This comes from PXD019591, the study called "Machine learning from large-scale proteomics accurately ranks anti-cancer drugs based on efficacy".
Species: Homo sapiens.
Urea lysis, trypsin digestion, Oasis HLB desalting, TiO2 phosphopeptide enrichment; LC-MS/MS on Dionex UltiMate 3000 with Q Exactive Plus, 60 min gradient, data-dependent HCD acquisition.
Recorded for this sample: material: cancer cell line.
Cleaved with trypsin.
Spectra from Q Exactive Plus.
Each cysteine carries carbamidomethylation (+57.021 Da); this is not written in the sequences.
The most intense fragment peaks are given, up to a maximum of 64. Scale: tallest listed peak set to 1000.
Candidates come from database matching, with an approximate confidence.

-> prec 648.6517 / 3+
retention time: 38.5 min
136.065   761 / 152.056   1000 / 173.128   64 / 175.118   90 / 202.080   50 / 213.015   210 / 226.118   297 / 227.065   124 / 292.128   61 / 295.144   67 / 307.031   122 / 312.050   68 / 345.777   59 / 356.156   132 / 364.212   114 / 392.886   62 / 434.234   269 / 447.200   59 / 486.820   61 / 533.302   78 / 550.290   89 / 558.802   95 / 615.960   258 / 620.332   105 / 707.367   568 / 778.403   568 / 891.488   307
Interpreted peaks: 707.367 (y7); 778.403 (y8); 891.488 (y9); 434.234 (y4); 620.332 (y6); 558.802 (y11^2); 175.118 (y1); 550.290 (y11-17^2); 533.302 (y5)
Call: ANNSQEPSPQLASSVASTR, probability 0.90
Molecular formula: C78H130N26O32
Calculated monoisotopic mass: 1942.9344 Da
Precursor error: -0.6 ppm
Bond coverage: 8 of 18
Source protein: PDZ and LIM domain protein 5 (PDLIM5, Q96HC4)
Residues: 306-324
Species: Homo sapiens
Residues the ladder does not order: A1-S8, P9-Q10, A16-T18